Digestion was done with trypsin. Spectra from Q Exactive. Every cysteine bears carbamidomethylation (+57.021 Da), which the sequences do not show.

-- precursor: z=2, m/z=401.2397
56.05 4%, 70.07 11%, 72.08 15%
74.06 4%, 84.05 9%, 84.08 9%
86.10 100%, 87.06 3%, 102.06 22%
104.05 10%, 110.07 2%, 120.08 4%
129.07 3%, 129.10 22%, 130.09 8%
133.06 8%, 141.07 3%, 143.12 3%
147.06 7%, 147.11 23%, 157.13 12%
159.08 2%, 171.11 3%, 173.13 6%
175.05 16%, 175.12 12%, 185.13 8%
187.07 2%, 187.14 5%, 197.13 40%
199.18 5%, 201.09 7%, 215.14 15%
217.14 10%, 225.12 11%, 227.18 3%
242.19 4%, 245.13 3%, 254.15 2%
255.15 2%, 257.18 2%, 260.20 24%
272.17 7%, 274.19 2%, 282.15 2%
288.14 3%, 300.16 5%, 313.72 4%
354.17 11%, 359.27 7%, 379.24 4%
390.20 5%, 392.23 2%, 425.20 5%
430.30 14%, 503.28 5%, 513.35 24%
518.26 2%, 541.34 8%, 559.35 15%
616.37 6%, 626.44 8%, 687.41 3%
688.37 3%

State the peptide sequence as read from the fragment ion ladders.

The precursor m/z of 401.2397 at charge 2+ translates to a neutral mass of 800.465 Da.

y ladder, read from the C-terminal end, beginning with water plus a proton (19.018):
y1 147.11: +128.09 = K
y2 260.20: +113.09 = L/I
y3 359.27: +99.07 = V
y4 430.30: +71.03 = A
y5 559.35: +129.05 = E
Remainder from the last y ion to MH+: 242.12 = possibly E + L/I, or K + N

These singly charged ions give only part of the sequence: {242.12}EAVLK. Any L could be I.

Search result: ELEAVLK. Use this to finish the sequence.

242.12 = EL (calculated 242.127)
The whole peptide comes to 800.464 Da, against 800.465 measured.

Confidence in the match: near certain, 99%
Annotated peaks:
* 72.08 = imm(V)
* 84.05 = imm(E-H2O)
* 84.08 = imm(K-NH3)
* 86.10 = imm(L/I)
* 102.06 = a1
* 129.10 = y1-H2O
* 130.09 = y1-NH3
* 143.12 = internal AV-CO
* 147.11 = y1
* 171.11 = internal AV
* 201.09 = internal EA
* 215.14 = a2
* 225.12 = b2-H2O
* 242.19 = y2-H2O
* 260.20 = y2
* 282.15 = internal EAV-H2O
* 300.16 = internal EAV
* 354.17 = b3-H2O
* 359.27 = y3
* 392.23 = parent-H2O(2+)
* 425.20 = b4-H2O
* 430.30 = y4
* 541.34 = y5-H2O
* 559.35 = y5